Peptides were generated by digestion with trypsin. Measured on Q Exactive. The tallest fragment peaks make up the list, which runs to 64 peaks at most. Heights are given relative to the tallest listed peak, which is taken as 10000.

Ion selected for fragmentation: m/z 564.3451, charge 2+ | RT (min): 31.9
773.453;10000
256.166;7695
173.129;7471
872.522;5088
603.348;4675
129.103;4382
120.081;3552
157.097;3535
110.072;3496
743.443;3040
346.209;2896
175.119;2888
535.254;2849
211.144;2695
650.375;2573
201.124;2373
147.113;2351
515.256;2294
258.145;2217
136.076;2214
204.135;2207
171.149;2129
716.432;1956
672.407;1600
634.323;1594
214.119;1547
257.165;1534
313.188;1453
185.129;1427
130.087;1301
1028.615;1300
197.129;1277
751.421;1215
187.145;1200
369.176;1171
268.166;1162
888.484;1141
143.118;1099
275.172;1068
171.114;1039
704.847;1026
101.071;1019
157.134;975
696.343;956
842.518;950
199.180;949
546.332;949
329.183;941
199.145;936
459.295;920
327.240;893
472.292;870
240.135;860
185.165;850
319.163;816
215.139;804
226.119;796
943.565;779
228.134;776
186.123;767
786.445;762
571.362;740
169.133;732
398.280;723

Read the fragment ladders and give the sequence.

The precursor at m/z 564.3451, charge 2+, has a neutral mass of 1126.676 Da.

y ladder, starting at 19.018 for water plus a proton, read from the C-terminus:
y1 147.113: +128.095 = K
y2 275.172: +128.059 = Q
y3 346.209: +71.037 = A
y4 459.295: +113.086 = L/I
y6 603.348: +144.053 = a gap that may be G + S (this step gives no order)
y7 716.432: +113.084 = L/I
y8 773.453: +57.021 = G
y9 872.522: +99.069 = V
y 1028.615: +156.093 = a gap that may be R, or G + V (this step gives no order)
Beyond the last y ion, up to the whole peptide (MH+): 99.07 = V

b ions: N-terminus first, starting mass one proton (1.007):
b 157.097: +156.090 = a gap that may be R, or G + V (this step gives no order)
b 256.166: +99.069 = V

Joining the ladders at b 157.097 and y 1028.615: 57.02 = G

What the steps support is VGVVGL[144.053 Da]LAQK; they leave the rest open. L = Leu or Ile.

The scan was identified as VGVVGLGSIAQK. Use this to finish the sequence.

144.053 = GS (calculated 144.053)
Its calculated mass is 1126.671 Da, and the precursor gives 1126.676.

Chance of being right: 0.99
Fragment annotation: y8 (773.453); b3 (256.166); internal SI-CO (173.129); y9 (872.522); y6 (603.348); a2 (129.103); b2 (157.097); y3 (346.209); internal SI (201.124); y1 (147.113); y2-NH3 (258.145); internal VV-CO (171.149); y7 (716.432); internal IAQ (313.188); internal IA (185.129); y1-NH3 (130.087); y11 (1028.615); internal GL-CO (143.118); y2 (275.172); internal GL (171.114); imm(Q) (101.071); internal IA-CO (157.134); y3-NH3 (329.183); internal VV (199.145); y4 (459.295); internal GLG (228.134)